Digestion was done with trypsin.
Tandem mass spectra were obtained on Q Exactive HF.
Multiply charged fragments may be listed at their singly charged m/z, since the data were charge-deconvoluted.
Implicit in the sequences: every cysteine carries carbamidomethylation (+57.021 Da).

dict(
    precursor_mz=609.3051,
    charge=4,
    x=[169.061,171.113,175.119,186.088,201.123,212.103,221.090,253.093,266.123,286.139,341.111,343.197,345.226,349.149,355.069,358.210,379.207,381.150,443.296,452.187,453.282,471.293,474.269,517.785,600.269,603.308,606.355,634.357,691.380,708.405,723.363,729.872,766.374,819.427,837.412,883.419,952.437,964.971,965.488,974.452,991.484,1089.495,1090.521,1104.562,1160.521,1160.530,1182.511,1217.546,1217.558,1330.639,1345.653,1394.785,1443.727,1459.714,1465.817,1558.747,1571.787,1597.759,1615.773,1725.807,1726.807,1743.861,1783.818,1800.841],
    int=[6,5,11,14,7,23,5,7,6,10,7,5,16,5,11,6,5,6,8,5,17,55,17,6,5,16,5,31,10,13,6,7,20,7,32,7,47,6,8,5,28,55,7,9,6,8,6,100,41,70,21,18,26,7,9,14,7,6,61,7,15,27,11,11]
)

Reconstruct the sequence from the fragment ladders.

Precursor m/z = 609.3051, charge = 4+, neutral mass = 2433.191 Da.

Start at 19.018 (water plus a proton) and follow the y series from the C-terminus:
y1 175.119: +156.101 = R
y3 345.226: +170.107 = possibly A + V, or G + L/I
y4 474.269: +129.043 = E
y5 603.308: +129.039 = E
y6 766.374: +163.066 = Y
y7 837.412: +71.038 = A
y8 952.437: +115.025 = D
y9 1089.495: +137.058 = H
y10 1160.530: +71.035 = A
y11 1217.558: +57.028 = G
y12 1330.639: +113.081 = L/I
y13 1443.727: +113.088 = L/I
y14 1558.747: +115.020 = D
y15 1615.773: +57.026 = G
y17 1800.841: +185.068 = possibly A + N, or G + Q
Mass difference, last y ion to MH+: 633.36 = a gap (residues unknown)

b ions in order from the N-terminus, measured from a proton (1.007):
b? 358.210: +357.203 = a gap (residues unknown)
b? 471.293: +113.083 = L/I
b? 634.357: +163.064 = Y
b? 691.380: +57.023 = G
b? 819.427: +128.047 = Q
b? 991.484: +172.057 = possibly D + G
b? 1104.562: +113.078 = L/I

That gives [357.203]LYGQGDLLGAHDAYEE[170.107]R; these steps do not settle the rest. Leu and Ile weigh the same, so both are written L.

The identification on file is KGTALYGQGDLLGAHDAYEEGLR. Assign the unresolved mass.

- KGTA: calculated 357.201, observed 357.203
- GL: calculated 170.106, observed 170.107
The whole peptide comes to 2433.192 Da, against 2433.191 measured.

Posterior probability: 0.99
Ions assigned: 1330.639 y12; 1615.773 y15; 1089.495 y9; 471.293 b5; 952.437 y8; 1217.558 y11; 837.412 y7; 634.357 b6; 991.484 b10; 1443.727 y13; 766.374 y6; 474.269 y4; 453.282 b5-H2O; 603.308 y5; 345.226 y3; 1726.807 y16-NH3; 1558.747 y14; 186.088 internal GQ; 175.119 y1; 1800.841 y17; 1783.818 y17-NH3; 286.139 internal GDL; 691.380 b7; 1104.562 b11; 1160.530 y10; 443.296 a5; 819.427 b8; 253.093 internal HD; 1725.807 y16-H2O; 358.210 b4; 381.150 internal GAHD; 1597.759 y15-H2O; 266.123 internal GAH; 343.197 internal GTAL; 171.113 internal LG; 349.149 internal YGQ; 600.269 y11-H2O^2; 974.452 b10-NH3; 379.207 internal LGAH; 221.090 internal YG